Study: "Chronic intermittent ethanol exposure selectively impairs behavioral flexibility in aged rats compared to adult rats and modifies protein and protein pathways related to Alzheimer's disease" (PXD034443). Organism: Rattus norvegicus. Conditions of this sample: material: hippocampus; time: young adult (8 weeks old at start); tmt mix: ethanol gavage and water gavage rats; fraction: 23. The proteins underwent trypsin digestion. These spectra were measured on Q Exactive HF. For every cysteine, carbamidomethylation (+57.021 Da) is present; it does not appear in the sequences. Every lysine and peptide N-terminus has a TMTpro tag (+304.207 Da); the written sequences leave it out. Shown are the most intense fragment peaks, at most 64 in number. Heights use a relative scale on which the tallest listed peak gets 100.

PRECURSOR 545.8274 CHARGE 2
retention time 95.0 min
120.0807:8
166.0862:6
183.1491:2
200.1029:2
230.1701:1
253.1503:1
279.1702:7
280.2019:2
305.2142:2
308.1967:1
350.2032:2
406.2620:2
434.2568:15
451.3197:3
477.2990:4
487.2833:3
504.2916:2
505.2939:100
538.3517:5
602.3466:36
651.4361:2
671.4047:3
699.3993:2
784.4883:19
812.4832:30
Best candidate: EAPPIIF (confidence 0.99)
PTMs: only the fixed ones; Molecular formula: C47[13C]7H84N8[15N]2O13; Monoisotopic mass: 1089.6395 Da; Precursor error: +0.7 ppm; Share of listed intensity explained: 92%; Neutral mass: 1089.640 Da; Peptide ends: one end was not made by the enzyme; Order not fixed by the main ion series: none
Fragment annotation:
120.0807:8 immonium F
166.0862:6 y1
183.1491:2 unassigned
200.1029:2 unassigned
230.1701:1 unassigned
253.1503:1 unassigned
279.1702:7 y2
280.2019:2 unassigned
305.2142:2 intact tag
308.1967:1 int. PPI
350.2032:2 unassigned
406.2620:2 a1
434.2568:15 b1
451.3197:3 unassigned
477.2990:4 a2
487.2833:3 b2-18
504.2916:2 unassigned
505.2939:100 b2
538.3517:5 unassigned
602.3466:36 b3
651.4361:2 unassigned
671.4047:3 a4
699.3993:2 b4
784.4883:19 a5
812.4832:30 b5